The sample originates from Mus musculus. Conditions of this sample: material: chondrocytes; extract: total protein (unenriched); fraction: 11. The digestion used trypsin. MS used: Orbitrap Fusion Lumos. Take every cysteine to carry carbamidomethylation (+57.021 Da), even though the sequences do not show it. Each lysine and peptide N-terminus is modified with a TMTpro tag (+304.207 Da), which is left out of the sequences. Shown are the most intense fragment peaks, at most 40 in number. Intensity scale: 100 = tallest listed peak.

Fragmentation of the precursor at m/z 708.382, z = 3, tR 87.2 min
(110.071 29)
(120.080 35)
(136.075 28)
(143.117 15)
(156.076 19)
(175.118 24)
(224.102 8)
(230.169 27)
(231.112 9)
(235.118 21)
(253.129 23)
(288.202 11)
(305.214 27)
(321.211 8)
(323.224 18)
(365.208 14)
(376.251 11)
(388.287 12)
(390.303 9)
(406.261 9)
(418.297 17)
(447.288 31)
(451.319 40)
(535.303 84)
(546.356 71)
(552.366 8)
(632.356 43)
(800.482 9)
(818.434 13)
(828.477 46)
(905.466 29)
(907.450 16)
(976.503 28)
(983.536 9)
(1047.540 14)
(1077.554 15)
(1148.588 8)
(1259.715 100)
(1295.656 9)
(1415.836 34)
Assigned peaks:
ion	m/z
y1+	175.118
y2+	288.202
y7+	818.434
y8+	905.466
y9+	976.503
y10+	1047.540
y11+	1148.588
y12+	1295.656
b1+	406.261
b2+	535.303
b3+	632.356
b5+	828.477
a5+	800.482
imm. F	120.080
intact tag	305.214
Top candidate: TEPPVFTAASSNSELIR
Certainty: 99%
Theoretical neutral mass: 2122.1231 Da
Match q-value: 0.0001
Protein: Deubiquitinating protein VCPIP1 (Vcpip1, Q8CDG3)
Order not fixed by the main ion series: P4-V5, S11-L15